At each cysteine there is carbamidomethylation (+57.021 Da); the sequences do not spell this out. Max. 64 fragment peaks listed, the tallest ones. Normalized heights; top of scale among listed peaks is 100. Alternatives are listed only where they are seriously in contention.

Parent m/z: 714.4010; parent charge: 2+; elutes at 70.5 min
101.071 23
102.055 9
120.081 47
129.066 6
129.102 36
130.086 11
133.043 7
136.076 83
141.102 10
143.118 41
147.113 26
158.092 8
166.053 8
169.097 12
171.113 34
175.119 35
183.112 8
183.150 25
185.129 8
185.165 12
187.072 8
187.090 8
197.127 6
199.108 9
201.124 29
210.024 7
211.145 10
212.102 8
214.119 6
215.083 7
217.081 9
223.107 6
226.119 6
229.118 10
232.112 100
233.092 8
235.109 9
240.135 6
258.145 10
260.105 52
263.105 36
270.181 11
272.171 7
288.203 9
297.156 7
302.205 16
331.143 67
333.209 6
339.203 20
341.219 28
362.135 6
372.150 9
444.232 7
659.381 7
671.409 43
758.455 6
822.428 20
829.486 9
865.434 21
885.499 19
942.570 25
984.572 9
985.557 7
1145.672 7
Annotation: 101.071 -> imm Q | 129.102 -> y1-H2O+ | 130.086 -> y1-NH3+ | 133.043 -> a1+ | 147.113 -> y1+ | 232.112 -> a2+ | 260.105 -> b2+ | 331.143 -> b3+ | 333.209 -> y3+ | 339.203 -> internal PIQ | 444.232 -> b4+ | 671.409 -> y6+ | 885.499 -> y8+ | 984.572 -> y9+
Assignment: CVALVVDPIQSVK
Reliability: secure
Next best: none found
PTMs: only the fixed ones; Formula: C63H110N16O19S; Theoretical neutral mass: 1426.7854 Da; Mass error: +1.4 ppm; Share of listed intensity explained: 37%; Cleavages seen: 7 of 12; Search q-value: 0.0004; Species: Phaeodactylum tricornutum

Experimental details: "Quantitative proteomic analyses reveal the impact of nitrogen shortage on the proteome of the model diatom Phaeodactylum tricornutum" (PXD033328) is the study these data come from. Material from Phaeodactylum tricornutum was analysed. Recorded for this sample: strain: Pt1 CCMP2561; material: cells; time: 7 days. Enzyme used for proteolysis: trypsin. The mass spectrometer used was Q Exactive HF, with HCD as the fragmentation method.